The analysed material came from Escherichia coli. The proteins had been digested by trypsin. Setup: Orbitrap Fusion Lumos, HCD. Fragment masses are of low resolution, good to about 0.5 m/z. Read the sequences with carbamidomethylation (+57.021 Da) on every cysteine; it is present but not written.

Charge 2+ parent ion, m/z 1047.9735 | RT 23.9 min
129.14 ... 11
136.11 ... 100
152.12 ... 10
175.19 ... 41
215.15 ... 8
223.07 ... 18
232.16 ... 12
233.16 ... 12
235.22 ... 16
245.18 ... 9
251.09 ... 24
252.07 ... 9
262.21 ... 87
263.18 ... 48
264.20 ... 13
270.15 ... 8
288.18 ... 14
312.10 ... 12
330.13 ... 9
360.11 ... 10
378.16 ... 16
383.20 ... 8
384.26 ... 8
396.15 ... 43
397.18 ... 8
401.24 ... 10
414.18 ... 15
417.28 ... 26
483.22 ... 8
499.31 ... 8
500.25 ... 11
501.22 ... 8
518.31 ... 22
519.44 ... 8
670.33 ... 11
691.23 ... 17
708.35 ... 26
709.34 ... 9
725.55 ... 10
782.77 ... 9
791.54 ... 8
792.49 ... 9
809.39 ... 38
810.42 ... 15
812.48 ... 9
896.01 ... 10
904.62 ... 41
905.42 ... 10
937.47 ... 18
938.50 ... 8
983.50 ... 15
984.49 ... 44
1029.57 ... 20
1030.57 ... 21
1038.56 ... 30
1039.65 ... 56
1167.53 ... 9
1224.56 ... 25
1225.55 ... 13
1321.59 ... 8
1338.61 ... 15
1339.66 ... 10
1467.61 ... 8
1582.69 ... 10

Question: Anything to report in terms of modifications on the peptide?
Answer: Yes, it is modified: oxidation to kynurenine on W13.

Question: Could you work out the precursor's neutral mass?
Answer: Neutral mass: 2093.932 Da; formula: (m/z − 1.00728) × 2.

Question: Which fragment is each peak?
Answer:
396.15 → b3-H2O
175.19 → y1
809.39 → y7
1038.56 → y9
417.28 → y4
708.35 → y6
1224.56 → y11
251.09 → b2
518.31 → y5
937.47 → y8
223.07 → a2
691.23 → y6-NH3
1338.61 → y12
810.42 → y7 isotope
414.18 → b3
1225.55 → y11 isotope
232.16 → y2
500.25 → y5-H2O
360.11 → y3
1582.69 → y14
1339.66 → y12 isotope
709.34 → y6 isotope
1167.53 → y10
397.18 → b3-H2O isotope
519.44 → y5 isotope
1467.61 → y13
938.50 → y8 isotope
1321.59 → y12-NH3
215.15 → y2-NH3

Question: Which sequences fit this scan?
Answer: YSYVDENGETKTW(kyn)TGQGR
Confidence in the match: 0.90